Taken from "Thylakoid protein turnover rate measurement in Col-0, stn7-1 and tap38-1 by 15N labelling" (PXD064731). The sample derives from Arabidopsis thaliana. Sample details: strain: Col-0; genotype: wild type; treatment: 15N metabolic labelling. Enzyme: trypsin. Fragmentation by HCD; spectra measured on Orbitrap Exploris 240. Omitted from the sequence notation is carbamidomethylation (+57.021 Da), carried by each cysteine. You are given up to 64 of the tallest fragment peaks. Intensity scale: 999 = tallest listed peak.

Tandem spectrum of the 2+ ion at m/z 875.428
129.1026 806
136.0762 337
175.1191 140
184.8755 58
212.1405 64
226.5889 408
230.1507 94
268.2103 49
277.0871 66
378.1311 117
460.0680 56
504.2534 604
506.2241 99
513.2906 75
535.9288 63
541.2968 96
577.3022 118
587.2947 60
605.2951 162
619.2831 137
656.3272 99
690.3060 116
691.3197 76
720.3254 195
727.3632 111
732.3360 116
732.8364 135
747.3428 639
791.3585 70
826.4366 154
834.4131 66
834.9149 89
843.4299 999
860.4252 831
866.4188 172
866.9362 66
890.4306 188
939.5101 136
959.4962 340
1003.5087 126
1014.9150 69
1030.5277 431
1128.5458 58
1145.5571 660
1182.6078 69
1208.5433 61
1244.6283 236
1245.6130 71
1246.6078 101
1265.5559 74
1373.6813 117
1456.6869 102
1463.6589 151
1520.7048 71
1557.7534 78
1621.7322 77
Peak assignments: 175.1191 y1+, 504.2534 y5+, 619.2831 y6+, 690.3060 y7+, 747.3428 y8+, 860.4252 y9+, 959.4962 y10+, 1030.5277 y11+, 1145.5571 y12+, 1244.6283 y13+, 1373.6813 y14+, 1520.7048 y15+, 1621.7322 y16+, 230.1507 b2+, 506.2241 b4+, 605.2951 b5+, 720.3254 b6+, 791.3585 b7+, 890.4306 b8+, 1003.5087 b9+, 1246.6078 b12+, 1128.5458 y12-NH3+, 1557.7534 y16-CH4SO+, 212.1405 b2-H2O+, 541.2968 b5-CH4SO+, 587.2947 b5-H2O+, 656.3272 b6-CH4SO+, 727.3632 b7-CH4SO+, 826.4366 b8-CH4SO+, 939.5101 b9-CH4SO+, 1182.6078 b12-CH4SO+, 577.3022 a5+, 843.4299 p-CH4SO++, 866.4188 p-H2O++, 277.0871 internal-M[Oxidation]E, 378.1311 internal-TM[Oxidation]E
First choice: KTM[Oxidation]EVDAVIGADGANSR
Estimated confidence: 99%
Modified residues: oxidation on M3; Monoisotopic mass: 1748.8363 Da; Share of listed intensity explained: 73%; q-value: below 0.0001; Source protein: Geranylgeranyl diphosphate reductase, chloroplastic (CHLP, Q9CA67); Neutral mass: 1748.841 Da; Residues the ladder does not order: G13-S16